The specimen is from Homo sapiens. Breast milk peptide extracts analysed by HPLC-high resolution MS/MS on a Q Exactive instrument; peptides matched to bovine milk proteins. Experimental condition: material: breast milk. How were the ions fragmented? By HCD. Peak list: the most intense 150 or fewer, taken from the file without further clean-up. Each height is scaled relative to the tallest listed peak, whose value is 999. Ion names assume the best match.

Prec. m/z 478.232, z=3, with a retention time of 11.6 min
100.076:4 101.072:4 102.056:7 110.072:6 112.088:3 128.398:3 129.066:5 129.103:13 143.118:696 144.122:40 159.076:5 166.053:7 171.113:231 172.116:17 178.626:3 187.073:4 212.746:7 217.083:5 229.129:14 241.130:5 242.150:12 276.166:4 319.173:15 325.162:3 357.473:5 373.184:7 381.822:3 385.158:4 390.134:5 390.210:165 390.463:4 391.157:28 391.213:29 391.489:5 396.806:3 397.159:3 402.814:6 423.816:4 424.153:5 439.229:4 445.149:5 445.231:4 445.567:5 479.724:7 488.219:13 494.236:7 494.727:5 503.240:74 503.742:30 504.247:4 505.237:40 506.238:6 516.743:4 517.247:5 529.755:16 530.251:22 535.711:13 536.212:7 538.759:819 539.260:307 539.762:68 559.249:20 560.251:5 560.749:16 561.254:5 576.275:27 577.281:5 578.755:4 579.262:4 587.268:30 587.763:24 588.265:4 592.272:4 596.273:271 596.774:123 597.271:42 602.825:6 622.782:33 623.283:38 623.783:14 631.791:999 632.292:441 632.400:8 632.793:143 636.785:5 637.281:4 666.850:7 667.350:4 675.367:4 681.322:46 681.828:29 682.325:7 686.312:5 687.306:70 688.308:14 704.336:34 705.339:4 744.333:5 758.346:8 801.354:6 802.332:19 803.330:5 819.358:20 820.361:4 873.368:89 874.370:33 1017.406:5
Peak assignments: imm. Q at 101.072, imm. R-NH3 at 112.088, a2 at 143.118, a2 isotope at 144.122, internal-AD-CO at 159.076, b2 at 171.113, b2 isotope at 172.116, internal-AD at 187.073, internal-DT at 217.083, y2-NH3 at 229.129, b3 at 242.150, y4-NH3 at 373.184, y4 at 390.210, y4 isotope at 391.213, y5 at 505.237, y5 isotope at 506.238, y10-H2O++ at 529.755, y10++ at 538.759, y10++ isotope at 539.260, y10++ 2nd isotope at 539.762, y6-NH3 at 559.249, y6-NH3 isotope at 560.251, y6 at 576.275, y6 isotope at 577.281, y11-H2O++ at 587.268, y11++ at 596.273, y11++ isotope at 596.774, y11++ 2nd isotope at 597.271, y12-H2O++ at 622.782, y12-NH3++ at 623.283, y12-NH3++ isotope at 623.783, y12++ at 631.791, y12++ isotope at 632.292, y12++ 2nd isotope at 632.793, y13++ at 681.322, y13++ isotope at 681.828, y13++ 2nd isotope at 682.325, y7-NH3 at 687.306, y7-NH3 isotope at 688.308, y7 at 704.336, y7 isotope at 705.339, y8-H2O at 801.354, y8-NH3 at 802.332, y8-NH3 isotope at 803.330, y8 at 819.358, y8 isotope at 820.361
Interpretation: AVADTRDQADGSRA (prob. 99%)
Modifications: none | Molecular formula: C55H93N21O24 | Protein: Polymeric immunoglobulin receptor (PIGR, P01833) | Precursor neutral mass: 1431.674 Da | Stretches of unproven order: T5-R6, G11-A14